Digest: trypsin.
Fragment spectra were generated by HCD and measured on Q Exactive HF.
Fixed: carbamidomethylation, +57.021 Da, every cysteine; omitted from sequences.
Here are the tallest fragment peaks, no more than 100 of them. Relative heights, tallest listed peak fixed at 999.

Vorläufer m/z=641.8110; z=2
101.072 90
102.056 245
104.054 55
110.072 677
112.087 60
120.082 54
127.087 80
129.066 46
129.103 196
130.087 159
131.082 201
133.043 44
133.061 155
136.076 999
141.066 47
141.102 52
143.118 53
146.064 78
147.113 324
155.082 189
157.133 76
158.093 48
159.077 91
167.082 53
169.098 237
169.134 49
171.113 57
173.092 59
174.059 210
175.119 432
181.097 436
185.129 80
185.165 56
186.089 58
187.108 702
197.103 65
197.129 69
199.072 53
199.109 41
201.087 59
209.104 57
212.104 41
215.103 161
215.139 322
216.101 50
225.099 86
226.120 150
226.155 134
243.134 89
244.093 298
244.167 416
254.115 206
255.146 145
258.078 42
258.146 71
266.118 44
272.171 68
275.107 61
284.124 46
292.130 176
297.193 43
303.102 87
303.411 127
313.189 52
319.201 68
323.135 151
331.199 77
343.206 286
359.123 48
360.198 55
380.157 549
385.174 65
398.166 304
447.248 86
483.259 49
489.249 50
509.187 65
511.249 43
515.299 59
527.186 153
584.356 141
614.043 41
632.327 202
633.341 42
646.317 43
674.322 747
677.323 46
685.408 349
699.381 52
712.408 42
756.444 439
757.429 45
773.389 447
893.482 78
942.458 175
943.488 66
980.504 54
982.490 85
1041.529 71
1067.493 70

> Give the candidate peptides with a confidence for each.
[+42.0106]-MESHAGLAATPR (confidence 99%)

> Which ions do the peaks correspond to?
Imm-E = 102.056, Imm-M = 104.054, Imm-H = 110.072, Imm-R-17 = 112.087, a1 = 146.064, y1-17 = 158.093, b1 = 174.059, y1 = 175.119, y2-17 = 255.146, y2 = 272.171, a2 = 275.107, b2 = 303.102, int. AGLA = 313.189, y7^2 = 343.206, y9^2 = 447.248, b4-18 = 509.187, y5 = 515.299, b4 = 527.186, y7 = 685.408, y8 = 756.444, y9 = 893.482

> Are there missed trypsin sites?
None were missed.

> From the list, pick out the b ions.
b1, b2 and b4.

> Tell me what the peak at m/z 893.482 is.
That's y9 at m/z 893.482, in other words the last 9 residues (HAGLAATPR), charge 1+.